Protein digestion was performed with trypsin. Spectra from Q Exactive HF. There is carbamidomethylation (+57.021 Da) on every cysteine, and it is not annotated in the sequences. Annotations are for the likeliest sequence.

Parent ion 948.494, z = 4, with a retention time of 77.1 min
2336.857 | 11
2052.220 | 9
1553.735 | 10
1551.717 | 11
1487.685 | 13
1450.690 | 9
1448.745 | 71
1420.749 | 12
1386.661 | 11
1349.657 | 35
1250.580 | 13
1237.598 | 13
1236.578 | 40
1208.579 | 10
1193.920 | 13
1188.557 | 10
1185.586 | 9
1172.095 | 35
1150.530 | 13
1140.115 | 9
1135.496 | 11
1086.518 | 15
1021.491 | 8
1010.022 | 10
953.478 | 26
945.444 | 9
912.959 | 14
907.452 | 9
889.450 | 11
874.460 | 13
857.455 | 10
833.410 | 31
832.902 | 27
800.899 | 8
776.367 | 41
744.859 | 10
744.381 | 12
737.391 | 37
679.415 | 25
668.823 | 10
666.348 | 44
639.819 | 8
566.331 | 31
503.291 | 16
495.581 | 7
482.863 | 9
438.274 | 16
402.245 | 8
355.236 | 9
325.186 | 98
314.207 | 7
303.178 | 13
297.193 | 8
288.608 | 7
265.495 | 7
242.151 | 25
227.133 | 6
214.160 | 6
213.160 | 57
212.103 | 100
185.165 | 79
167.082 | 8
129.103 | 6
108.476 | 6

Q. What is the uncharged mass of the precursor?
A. Evaluating 4 × (m/z − 1.00728) gives 3789.947 Da.

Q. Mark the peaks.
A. y2 +QR = 303.178 | y3 +V = 402.245 | y4 +T = 503.291 | y5 +Y = 666.348 | y6 +A = 737.391 | y7 +H = 874.460 | y8 +M[Oxidation] = 1021.491 | y9 +E = 1150.530 | y11++ +SV = 668.823 | y12 +N = 1450.690 | y13 +T = 1551.717 | y13++ = 776.367 | y14++ +I = 832.902 | y15++ +L = 889.450 | y16++ +Q = 953.478 | y17++ +I = 1010.022 | y20++ +PNL = 1172.095 | b2 +VL = 213.160 | b3 +T = 314.207 | b12++ = 639.819 | b13 +A = 1349.657 | b14 +V = 1448.745 | y20-CH4SO++ = 1140.115 | a2 = 185.165 | a14 = 1420.749 | internal PN = 212.103 | internal IQ = 242.151 | internal PNL = 325.186 | internal LIQ = 355.236 | internal PNLI = 438.274 | internal PNLIQ = 566.331 | internal PNLIQL = 679.415 | y14++ iso1 = 833.410

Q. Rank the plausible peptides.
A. VLTTAGSYVRDDAVPNLIQLITNSVEM[Oxidation]HAYTVQR (prob. 0.99)

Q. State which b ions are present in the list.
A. b2, b3, b12, b13 and b14.

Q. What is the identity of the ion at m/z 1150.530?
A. The peak at m/z 1150.530 is assigned to y9, which represents the last 9 residues (EMHAYTVQR), charge 1+.

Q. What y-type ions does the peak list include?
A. y2, y3, y4, y5, y6, y7, y8, y9, y11, y12, y13, y14, y15, y16, y17 and y20.